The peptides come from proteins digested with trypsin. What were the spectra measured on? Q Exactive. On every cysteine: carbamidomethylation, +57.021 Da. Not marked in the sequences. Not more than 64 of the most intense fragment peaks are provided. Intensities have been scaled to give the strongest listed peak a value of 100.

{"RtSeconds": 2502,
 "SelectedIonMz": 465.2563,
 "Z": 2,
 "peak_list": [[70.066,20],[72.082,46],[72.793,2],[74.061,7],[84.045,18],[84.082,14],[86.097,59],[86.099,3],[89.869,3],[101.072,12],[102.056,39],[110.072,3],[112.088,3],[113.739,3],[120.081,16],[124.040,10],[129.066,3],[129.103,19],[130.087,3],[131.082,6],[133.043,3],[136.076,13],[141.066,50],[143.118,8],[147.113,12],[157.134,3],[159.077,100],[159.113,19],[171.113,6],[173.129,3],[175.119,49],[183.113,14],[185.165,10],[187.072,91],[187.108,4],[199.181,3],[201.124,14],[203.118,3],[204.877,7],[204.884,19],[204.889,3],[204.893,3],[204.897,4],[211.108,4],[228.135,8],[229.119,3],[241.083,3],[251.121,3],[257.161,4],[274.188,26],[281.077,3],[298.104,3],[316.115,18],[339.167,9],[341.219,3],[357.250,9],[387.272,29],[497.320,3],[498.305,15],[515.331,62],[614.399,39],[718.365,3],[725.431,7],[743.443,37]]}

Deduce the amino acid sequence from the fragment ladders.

For the precursor at m/z 465.2563 in charge state 2+, the neutral mass is 928.498 Da.

From a start of water plus a proton (19.018), the y ions read from the C-terminal end:
y1 175.119: +156.101 = R
y2 274.188: +99.069 = V
y3 387.272: +113.084 = L/I
y4 515.331: +128.059 = Q
y5 614.399: +99.068 = V
y6 743.443: +129.044 = E
Step from the final y ion to the whole peptide (MH+): 186.06 = a mass that would fit W, or A + D, or E + G

b ladder, read from the N-terminal end, beginning with a proton (1.007):
b ion 187.072: +186.065 = a mass that would fit W, or A + D, or E + G
b ion 316.115: +129.043 = E

That gives [gap 186.065]EVQLVR; these steps do not settle the rest. L stands for leucine or isoleucine, which have the same mass.

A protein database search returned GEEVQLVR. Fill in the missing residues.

GE accounts for the 186.065 gap (calc. 186.064).
Total: 928.498 Da calculated, 928.498 Da from the precursor.

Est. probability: 0.99
Annotated peaks:
| m/z | ion |
|---|---|
| 72.082 | imm. V |
| 84.045 | imm. E-H2O |
| 86.097 | imm. L/I |
| 101.072 | imm. Q |
| 102.056 | imm. E |
| 112.088 | imm. R-NH3 |
| 159.077 | a2 |
| 175.119 | y1 |
| 187.072 | b2 |
| 201.124 | internal EV-CO |
| 211.108 | internal EV-H2O |
| 228.135 | internal VQ |
| 229.119 | internal EV |
| 257.161 | y2-NH3 |
| 274.188 | y2 |
| 298.104 | b3-H2O |
| 316.115 | b3 |
| 341.219 | internal VQL |
| 387.272 | y3 |
| 497.320 | y4-H2O |
| 498.305 | y4-NH3 |
| 515.331 | y4 |
| 614.399 | y5 |
| 725.431 | y6-H2O |
| 743.443 | y6 |